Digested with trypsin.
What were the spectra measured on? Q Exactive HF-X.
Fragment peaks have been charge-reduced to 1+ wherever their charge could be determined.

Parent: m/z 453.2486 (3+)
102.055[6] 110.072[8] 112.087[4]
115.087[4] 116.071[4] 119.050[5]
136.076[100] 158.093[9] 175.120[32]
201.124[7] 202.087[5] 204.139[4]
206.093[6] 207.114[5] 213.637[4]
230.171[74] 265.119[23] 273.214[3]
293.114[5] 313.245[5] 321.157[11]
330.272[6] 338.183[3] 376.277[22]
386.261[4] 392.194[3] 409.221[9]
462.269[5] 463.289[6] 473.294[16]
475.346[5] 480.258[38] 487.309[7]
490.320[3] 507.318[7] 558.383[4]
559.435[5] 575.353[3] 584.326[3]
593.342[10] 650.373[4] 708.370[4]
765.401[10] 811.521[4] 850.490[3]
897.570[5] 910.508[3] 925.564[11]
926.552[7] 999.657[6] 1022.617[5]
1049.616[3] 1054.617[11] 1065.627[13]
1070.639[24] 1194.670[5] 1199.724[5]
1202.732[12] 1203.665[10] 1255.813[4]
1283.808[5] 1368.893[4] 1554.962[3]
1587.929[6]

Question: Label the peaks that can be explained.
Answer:
* 175.120 = y1 +R
* 338.183 = y2 +Y
* 409.221 = y3 +A
* 480.258 = y4 +A
* 593.342 = y5 +I
* 708.370 = y6 +D
* 1065.627 = y7 +K[TMT6plex]
* 1194.670 = y8 +E
* 293.114 = b2 +YE
* 650.373 = b3 +K[TMT6plex]
* 765.401 = b4 +D
* 158.093 = y1-NH3
* 321.157 = y2-NH3
* 392.194 = y3-NH3
* 265.119 = a2
* 473.294 = K[TMT6plex]D internal
* 487.309 = EK[TMT6plex] internal
* 102.055 = imm(E)
* 112.087 = imm(R-NH3)
* 136.076 = imm(Y)
* 230.171 = cleaved tag

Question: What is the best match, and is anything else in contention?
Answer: YEK[TMT6plex]DIAAYR
Est. probability: 0.99

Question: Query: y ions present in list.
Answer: y1, y2, y3, y4, y5, y6, y7 and y8.